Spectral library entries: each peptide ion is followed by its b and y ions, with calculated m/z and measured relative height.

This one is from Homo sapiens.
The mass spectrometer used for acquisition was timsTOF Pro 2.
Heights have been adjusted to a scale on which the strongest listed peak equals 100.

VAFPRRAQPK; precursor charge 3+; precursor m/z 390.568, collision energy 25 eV
244.166:33% = y2; 372.224:35% = y3; 463.770:57% = b8++; 500.296:51% = y8++; 535.815:100% = y9++; 599.362:18% = y5; 852.516:15% = y7

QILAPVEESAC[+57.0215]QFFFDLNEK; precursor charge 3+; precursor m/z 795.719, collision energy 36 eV
355.234:56% = b3; 390.198:71% = y3; 426.271:46% = b4; 503.282:57% = y4; 523.324:40% = b5; 530.261:48% = y8++; 618.309:45% = y5; 622.392:58% = b6; 674.306:62% = y10++; 751.435:29% = b7;
765.378:54% = y6; 880.477:72% = b8; 912.446:100% = y7; 967.509:45% = b9; 980.443:57% = y16++; 1038.547:4% = b10; 1059.515:96% = y8; 1072.504:19% = y18++; 1187.573:33% = y9; 1198.577:19% = b11;
1326.636:46% = b12; 1347.604:34% = y10; 1418.641:22% = y11; 1473.704:26% = b13; 1505.673:31% = y12

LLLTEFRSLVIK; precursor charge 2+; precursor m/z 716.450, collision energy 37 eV
227.175:54% = b2; 260.197:63% = y2; 340.259:67% = b3; 359.265:89% = y3; 441.307:39% = b4; 559.381:53% = y5; 715.482:70% = y6; 717.418:73% = b6; 862.551:100% = y7; 960.551:37% = b8;
991.594:16% = y8; 1073.635:52% = b9; 1092.641:45% = y9; 1172.704:53% = b10; 1205.725:60% = y10; 1285.788:39% = b11; 1318.809:37% = y11

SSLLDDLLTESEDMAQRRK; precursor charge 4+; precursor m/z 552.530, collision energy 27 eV
401.239:18% = b4; 516.266:29% = b5; 560.780:36% = y9++; 625.301:100% = y10++; 675.825:37% = y11++; 732.367:24% = y12++; 744.377:43% = b7; 789.451:20% = y6; 903.936:33% = y15++

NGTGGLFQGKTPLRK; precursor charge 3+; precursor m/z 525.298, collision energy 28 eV
400.261:88% = y7++; 464.290:63% = y8++; 513.351:81% = y4; 537.825:21% = y9++; 594.367:47% = y10++; 614.398:23% = y5; 622.877:100% = y11++; 636.341:39% = b13++; 647.315:40% = b7; 651.388:58% = y12++;
701.912:47% = y13++; 714.391:57% = b14++; 730.423:25% = y14++; 742.493:25% = y6; 775.373:45% = b8; 799.515:43% = y7; 927.573:40% = y8; 1074.642:35% = y9

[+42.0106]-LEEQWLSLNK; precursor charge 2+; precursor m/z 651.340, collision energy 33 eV
261.156:35% = y2; 374.240:89% = y3; 542.246:55% = b4; 574.356:31% = y5; 760.435:100% = y6; 841.409:43% = b6; 928.441:32% = b7; 1017.536:41% = y8; 1041.525:28% = b8; 1155.568:36% = b9

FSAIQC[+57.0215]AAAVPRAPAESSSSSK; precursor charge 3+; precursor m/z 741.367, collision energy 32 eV
235.108:55% = b2; 306.145:38% = b3; 419.229:45% = b4; 547.287:43% = b5; 602.302:71% = y12++; 651.836:56% = y13++; 687.355:66% = y14++; 711.316:90% = y7; 722.873:34% = y15++; 758.392:62% = y16++;
778.355:47% = b7; 838.407:71% = y17++; 879.405:48% = y9; 902.436:100% = y18++; 907.946:69% = b18++; 920.429:63% = b9; 951.462:41% = b19++; 958.978:69% = y19++; 994.497:71% = y20++; 994.978:15% = b20++;
1019.498:44% = b10; 1038.013:51% = y21++; 1038.494:50% = b21++

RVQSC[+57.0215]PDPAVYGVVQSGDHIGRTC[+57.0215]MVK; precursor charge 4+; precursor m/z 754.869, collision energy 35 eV
316.153:16% = b5++; 384.235:68% = b3; 422.193:43% = b7++; 470.719:70% = b8++; 471.267:61% = b4; 506.237:46% = b9++; 555.772:72% = b10++; 631.298:63% = b5; 637.311:100% = y11++; 665.814:41% = b12++;
680.827:13% = y12++; 744.856:67% = y13++; 794.390:50% = y14++; 794.401:34% = y6; 843.378:98% = b7; 843.924:43% = y15++; 851.423:23% = y7; 872.428:71% = b16++; 872.435:92% = y16++; 953.967:94% = y17++;
964.507:17% = y8; 1003.501:35% = y18++; 1011.468:56% = b9; 1039.020:73% = y19++; 1087.546:71% = y20++; 1101.566:21% = y9; 1110.536:32% = b10; 1216.593:51% = y10; 1273.601:6% = b11; 1330.621:51% = b12;
1360.646:20% = y12

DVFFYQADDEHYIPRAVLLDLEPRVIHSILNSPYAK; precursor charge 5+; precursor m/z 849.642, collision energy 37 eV
362.171:100% = b3; 453.258:11% = y8++; 478.266:35% = y4; 509.239:45% = b4; 565.298:28% = y5; 565.304:45% = y10++; 672.303:26% = b5; 679.341:10% = y6; 792.425:19% = y7; 797.957:26% = y14++;
800.361:19% = b6; 862.478:59% = y15++; 871.398:43% = b7; 919.020:36% = y16++; 992.541:46% = y9; 1089.618:34% = y19++; 1101.452:23% = b9; 1129.600:32% = y10; 1204.582:28% = b20++

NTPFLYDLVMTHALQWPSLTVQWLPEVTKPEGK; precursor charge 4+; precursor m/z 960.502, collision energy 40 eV
330.190:38% = y6++; 430.230:31% = y4; 492.772:25% = y9++; 558.325:22% = y5; 573.303:30% = b5; 642.353:28% = y11++; 659.372:21% = y6; 706.383:45% = y12++; 736.366:18% = b6; 752.369:34% = b13++;
758.441:15% = y7; 872.940:16% = b15++; 887.483:26% = y8; 906.499:13% = y16++; 955.025:73% = y17++; 964.477:13% = b8; 984.536:100% = y9; 1014.506:26% = b17++; 1048.065:26% = y18++; 1058.022:30% = b18++;
1063.546:3% = b9; 1097.620:14% = y10; 1112.094:16% = y19++; 1165.088:35% = b20++; 1168.636:18% = y20++; 1272.684:30% = y22++; 1278.651:24% = b22++; 1283.699:8% = y11; 1323.208:28% = y23++; 1371.691:25% = b23++;
1411.758:18% = y12; 1494.804:6% = y26++

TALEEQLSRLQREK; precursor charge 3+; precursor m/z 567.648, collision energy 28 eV
286.176:6% = b3; 415.219:7% = b4; 415.254:7% = y6++; 432.257:3% = y3; 458.770:6% = y7++; 515.312:12% = y8++; 560.315:2% = y4; 571.314:1% = b10++; 579.341:14% = y9++; 635.344:4% = b11++;
643.862:31% = y10++; 672.320:1% = b6; 673.399:7% = y5; 708.384:58% = y11++; 764.926:100% = y12++; 800.444:15% = y13++; 872.436:3% = b8

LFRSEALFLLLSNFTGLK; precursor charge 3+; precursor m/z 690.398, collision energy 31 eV
409.232:39% = b7++; 418.266:15% = y4; 440.250:32% = y8++; 482.766:52% = b8++; 539.308:30% = b9++; 565.334:12% = y5; 595.850:62% = b10++; 679.377:24% = y6; 695.908:32% = b12++; 704.373:16% = b6;
766.409:100% = y7; 817.457:30% = b7; 879.493:36% = y8; 905.499:24% = b16++; 964.525:49% = b8; 992.578:16% = y9; 1077.609:22% = b9; 1105.662:24% = y10; 1190.693:32% = b10; 1303.777:12% = b11